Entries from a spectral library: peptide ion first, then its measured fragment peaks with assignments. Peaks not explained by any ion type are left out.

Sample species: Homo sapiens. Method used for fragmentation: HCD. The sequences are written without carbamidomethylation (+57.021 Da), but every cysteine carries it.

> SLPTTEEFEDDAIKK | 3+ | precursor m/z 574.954
m/z: 120.081, relInt: 29, label: imm F
m/z: 129.102, relInt: 19, label: y1-H2O
m/z: 130.087, relInt: 5, label: y1-NH3
m/z: 147.113, relInt: 10, label: y1
m/z: 171.113, relInt: 9, label: internal PT-CO
m/z: 173.128, relInt: 100, label: a2
m/z: 181.097, relInt: 3, label: internal PT-H2O
m/z: 185.092, relInt: 2, label: internal TT-H2O
m/z: 185.128, relInt: 2, label: internal AI
m/z: 199.107, relInt: 8, label: internal PT
m/z: 201.123, relInt: 22, label: b2
m/z: 203.102, relInt: 3, label: internal TT
m/z: 231.097, relInt: 2, label: internal TE
m/z: 257.196, relInt: 2, label: y2-H2O
m/z: 275.207, relInt: 9, label: y2
m/z: 282.145, relInt: 5, label: internal PTT-H2O
m/z: 300.155, relInt: 2, label: internal PTT
m/z: 345.196, relInt: 2, label: y6^2+
m/z: 360.141, relInt: 3, label: internal TEE
m/z: 388.292, relInt: 5, label: y3
m/z: 429.197, relInt: 6, label: internal PTTE
m/z: 459.328, relInt: 5, label: y4
m/z: 508.248, relInt: 34, label: y13^3+
m/z: 558.241, relInt: 15, label: internal PTTEE
m/z: 653.812, relInt: 2, label: y11-H2O^2+
m/z: 654.305, relInt: 2, label: y11-NH3^2+
m/z: 662.822, relInt: 10, label: y11^2+
m/z: 663.318, relInt: 11, label: y11^2+ M+1
m/z: 689.381, relInt: 13, label: y6
m/z: 705.310, relInt: 6, label: internal PTTEEF
m/z: 713.339, relInt: 13, label: y12^2+
m/z: 752.865, relInt: 5, label: y13-H2O^2+
m/z: 761.868, relInt: 43, label: y13^2+
m/z: 800.412, relInt: 2, label: y7-H2O
m/z: 818.434, relInt: 11, label: y7
m/z: 965.495, relInt: 10, label: y8
m/z: 1076.537, relInt: 3, label: y9-H2O
m/z: 1094.545, relInt: 11, label: y9
m/z: 1223.582, relInt: 5, label: y10
m/z: 1324.630, relInt: 7, label: y11
m/z: 1425.675, relInt: 2, label: y12
m/z: 1426.681, relInt: 2, label: y12 M+1
Certainty: 99%

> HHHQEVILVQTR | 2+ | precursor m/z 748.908
m/z: 110.071, relInt: 26, label: imm H
m/z: 175.119, relInt: 7, label: y1
m/z: 247.130, relInt: 11, label: a2
m/z: 257.115, relInt: 1, label: b2-H2O
m/z: 266.125, relInt: 4, label: internal HQ
m/z: 275.125, relInt: 100, label: b2
m/z: 276.167, relInt: 1, label: y2
m/z: 394.173, relInt: 30, label: b3-H2O
m/z: 404.225, relInt: 6, label: y3
m/z: 412.185, relInt: 5, label: b3
m/z: 494.239, relInt: 1, label: internal HQEV
m/z: 503.294, relInt: 5, label: y4
m/z: 540.244, relInt: 2, label: b4
m/z: 611.848, relInt: 29, label: y10^2+
m/z: 616.374, relInt: 8, label: y5
m/z: 671.373, relInt: 3, label: y11-H2O^2+
m/z: 671.868, relInt: 3, label: y11-NH3^2+
m/z: 680.378, relInt: 46, label: y11^2+
m/z: 729.464, relInt: 10, label: y6
m/z: 739.902, relInt: 18, label: precursor-H2O^2+
m/z: 768.351, relInt: 5, label: b6
m/z: 828.530, relInt: 10, label: y7
m/z: 881.439, relInt: 2, label: b7
m/z: 957.573, relInt: 21, label: y8
m/z: 994.516, relInt: 4, label: b8
m/z: 1068.609, relInt: 5, label: y9-NH3
m/z: 1085.631, relInt: 43, label: y9
m/z: 1093.588, relInt: 3, label: b9
m/z: 1205.659, relInt: 1, label: y10-NH3
m/z: 1222.689, relInt: 95, label: y10
Certainty: 99%

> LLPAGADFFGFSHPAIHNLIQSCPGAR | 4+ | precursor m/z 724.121
m/z: 199.180, relInt: 49, label: a2
m/z: 226.119, relInt: 17, label: internal PAG
m/z: 227.175, relInt: 18, label: b2
m/z: 297.156, relInt: 11, label: internal PAGA
m/z: 383.201, relInt: 12, label: y4-NH3
m/z: 400.230, relInt: 31, label: y4
m/z: 412.181, relInt: 16, label: internal PAGAD
m/z: 501.267, relInt: 26, label: y9^2+
m/z: 559.250, relInt: 9, label: internal PAGADF
m/z: 560.258, relInt: 14, label: y5
m/z: 626.813, relInt: 5, label: y11^2+
m/z: 631.652, relInt: 10, label: b18^3+
m/z: 646.364, relInt: 5, label: internal PAIHNL
m/z: 647.290, relInt: 41, label: y6
m/z: 667.580, relInt: 16, label: y25^4+
m/z: 667.825, relInt: 31, label: y25^4+ M+1
m/z: 668.075, relInt: 25, label: y25^4+ M+2
m/z: 758.326, relInt: 11, label: y7-NH3
m/z: 767.401, relInt: 42, label: y14^2+
m/z: 775.351, relInt: 100, label: y7
m/z: 833.737, relInt: 5, label: y23^3+
m/z: 857.420, relInt: 14, label: y24^3+
m/z: 879.453, relInt: 12, label: y16^2+
m/z: 888.434, relInt: 51, label: y8
m/z: 946.967, relInt: 5, label: b18^2+
m/z: 981.487, relInt: 28, label: y18^2+
m/z: 1001.524, relInt: 65, label: y9
m/z: 1055.028, relInt: 17, label: y19^2+
m/z: 1115.560, relInt: 23, label: y10
m/z: 1186.076, relInt: 9, label: y21^2+
m/z: 1252.628, relInt: 9, label: y11
m/z: 1533.794, relInt: 14, label: y14
Certainty: 99%